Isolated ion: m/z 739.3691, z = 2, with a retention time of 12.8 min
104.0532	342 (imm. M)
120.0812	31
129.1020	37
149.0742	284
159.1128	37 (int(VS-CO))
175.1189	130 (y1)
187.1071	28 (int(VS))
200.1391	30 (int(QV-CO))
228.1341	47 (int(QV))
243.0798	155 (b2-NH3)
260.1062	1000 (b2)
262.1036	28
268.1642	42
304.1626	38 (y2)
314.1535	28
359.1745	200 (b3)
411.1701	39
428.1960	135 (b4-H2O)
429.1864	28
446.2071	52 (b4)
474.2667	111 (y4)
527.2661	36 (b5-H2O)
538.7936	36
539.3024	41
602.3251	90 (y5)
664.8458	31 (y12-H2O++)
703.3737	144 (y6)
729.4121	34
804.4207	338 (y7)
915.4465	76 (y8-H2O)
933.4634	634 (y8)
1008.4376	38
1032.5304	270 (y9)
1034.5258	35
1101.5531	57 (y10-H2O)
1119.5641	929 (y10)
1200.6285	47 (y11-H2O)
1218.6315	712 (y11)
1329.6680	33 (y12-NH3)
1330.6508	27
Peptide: MQVSVETTQGLER
P(correct): 0.99
Monoisotopic mass: 1476.7242 Da; Mass error: -0.4 ppm; Bond coverage: 10 of 12; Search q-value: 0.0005; Measured neutral mass: 1476.724 Da; Stretches of unproven order: M1-Q2, G10-L11

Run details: Cells grown in liquid culture; proteins loaded on SP3 beads, reduced, alkylated and trypsin-digested; peptides analysed by shotgun LC-MS/MS on a Q Exactive HF. The sample: organism: unclassified Chromatiaceae bacterium; strain: isolate SS13; material: cells. Proteins were subjected to digestion with trypsin. MS/MS acquired on Q Exactive HF.